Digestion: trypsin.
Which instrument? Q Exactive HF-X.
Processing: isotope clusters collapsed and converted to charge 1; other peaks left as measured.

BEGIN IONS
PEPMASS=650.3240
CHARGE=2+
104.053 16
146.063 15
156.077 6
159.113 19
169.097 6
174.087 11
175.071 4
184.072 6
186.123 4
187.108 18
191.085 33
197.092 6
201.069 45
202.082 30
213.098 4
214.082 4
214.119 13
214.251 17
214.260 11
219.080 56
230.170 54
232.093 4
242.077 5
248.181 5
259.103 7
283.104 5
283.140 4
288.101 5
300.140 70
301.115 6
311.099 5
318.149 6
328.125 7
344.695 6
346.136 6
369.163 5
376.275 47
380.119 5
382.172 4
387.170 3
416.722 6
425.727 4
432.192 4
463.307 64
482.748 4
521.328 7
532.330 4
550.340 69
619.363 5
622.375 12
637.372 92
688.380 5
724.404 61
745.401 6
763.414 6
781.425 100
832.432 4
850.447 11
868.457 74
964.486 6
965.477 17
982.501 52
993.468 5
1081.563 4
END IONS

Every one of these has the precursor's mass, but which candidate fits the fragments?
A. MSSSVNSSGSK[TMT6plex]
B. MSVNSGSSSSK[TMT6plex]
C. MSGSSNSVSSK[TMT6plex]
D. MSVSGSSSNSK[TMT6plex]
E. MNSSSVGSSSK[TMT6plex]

MSVNSGSSSSK[TMT6plex], candidate B. A count of matched b and y ions gives 4 for A, 12 for B, 5 for C, 6 for D and 4 for E.

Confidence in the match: very strong
Interpreted peaks:
781.425	y6+
637.372	y4+
868.457	y7+
300.140	b3-H2O+
550.340	y3+
463.307	y2+
724.404	y5+
219.080	b2+
230.170	cleaved tag
982.501	y8+
376.275	y1+
201.069	b2-H2O+
191.085	a2+
202.082	internal NS
159.113	internal SV-CO
187.108	internal SV
965.477	y8-NH3+
104.053	immonium M
214.119	internal VN
850.447	y7-H2O+
174.087	internal NS-CO
259.103	internal NSG
964.486	y8-H2O+
318.149	b3+
169.097	internal SV-H2O
763.414	y6-H2O+
346.136	internal NSGS
184.072	internal NS-H2O
619.363	y4-H2O+
482.748	y8-H2O++
425.727	y7-H2O++
175.071	internal SS
186.123	internal VN-CO
232.093	internal SGS
214.082	internal SGS-H2O
532.330	y3-H2O+
1081.563	y9+
432.192	b4+